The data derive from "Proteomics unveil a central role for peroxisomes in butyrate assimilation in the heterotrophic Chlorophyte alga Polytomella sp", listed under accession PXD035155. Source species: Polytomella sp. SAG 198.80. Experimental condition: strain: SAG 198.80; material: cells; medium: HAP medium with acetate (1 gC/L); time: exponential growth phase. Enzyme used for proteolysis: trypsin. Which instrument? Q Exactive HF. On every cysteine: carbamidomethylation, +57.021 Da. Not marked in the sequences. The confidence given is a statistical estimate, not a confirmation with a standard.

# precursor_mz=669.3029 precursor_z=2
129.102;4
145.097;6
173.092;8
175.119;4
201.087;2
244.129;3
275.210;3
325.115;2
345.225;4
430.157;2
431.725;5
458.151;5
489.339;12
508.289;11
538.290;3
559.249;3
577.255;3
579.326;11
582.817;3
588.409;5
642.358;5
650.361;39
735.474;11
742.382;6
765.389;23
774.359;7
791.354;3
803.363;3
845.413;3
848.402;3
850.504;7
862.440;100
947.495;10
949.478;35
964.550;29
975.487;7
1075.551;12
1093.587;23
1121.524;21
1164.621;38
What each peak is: 175.119 (y1+), 345.225 (y3+), 431.725 (y8++), 458.151 (b5-H2O+), 508.289 (y4+), 579.326 (y5+), 650.361 (y6+), 765.389 (y7+), 845.413 (y8-NH3+), 862.440 (y8+), 949.478 (y9+), 1121.524 (y11+)
Candidate peptides:
* ESGDSPDAAYGLR [99%]
Elemental formula: C55H84N16O23
Calculated mass: 1336.5895 Da
Matched intensity: 54%
Cleavages seen: 9 of 12
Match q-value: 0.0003
Protein match: Major facilitator superfamily (MFS) profile domain-containing protein (PPAR00522_LOCUS13057, A0A7S0YI33)
Precursor neutral mass: 1336.591 Da